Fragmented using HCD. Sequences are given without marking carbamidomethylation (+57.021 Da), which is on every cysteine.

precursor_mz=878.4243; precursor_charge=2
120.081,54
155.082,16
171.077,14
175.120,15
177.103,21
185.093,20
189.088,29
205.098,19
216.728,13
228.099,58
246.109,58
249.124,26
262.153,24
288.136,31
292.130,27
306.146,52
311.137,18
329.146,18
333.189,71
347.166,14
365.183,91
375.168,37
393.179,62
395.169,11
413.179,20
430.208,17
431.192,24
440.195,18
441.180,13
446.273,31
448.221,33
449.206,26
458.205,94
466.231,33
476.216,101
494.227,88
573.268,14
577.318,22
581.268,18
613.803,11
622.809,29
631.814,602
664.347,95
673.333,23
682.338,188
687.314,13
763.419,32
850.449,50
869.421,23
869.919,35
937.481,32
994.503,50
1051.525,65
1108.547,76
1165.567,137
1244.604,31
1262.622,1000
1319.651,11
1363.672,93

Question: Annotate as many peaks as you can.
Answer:
- y1, 175.120
- y2, 262.153
- y3, 333.189
- y4, 446.273
- y5, 577.318
- y6, 664.347
- y7, 763.419
- y8, 850.449
- y9, 937.481
- y10, 994.503
- y11, 1051.525
- y12, 1108.547
- y13, 1165.567
- y14, 1262.622
- y14²⁺, 631.814
- y15, 1363.672
- y15²⁺, 682.338
- b2, 189.088
- b3, 246.109
- b4, 393.179
- b5, 494.227
- y14-H2O, 1244.604
- y14-H2O²⁺, 622.809
- y15-H2O²⁺, 673.333
- b2-H2O, 171.077
- b3-H2O, 228.099
- b4-H2O, 375.168
- b5-H2O, 476.216
- b6-H2O, 573.268
- b8-H2O, 687.314
- a4, 365.183
- a5, 466.231
- p-H2O²⁺, 869.421
- int. PG, 155.082
- int. GF-CO, 177.103
- int. GF, 205.098
- int. FT, 249.124
- int. GFT-H2O, 288.136
- int. SGF, 292.130
- int. GFT, 306.146
- int. PGGGGS, 413.179
- imm(F), 120.081
- p-H2O²⁺ M+1, 869.919

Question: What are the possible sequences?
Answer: TSGFTPGGGGSSVSMIASR - 0.99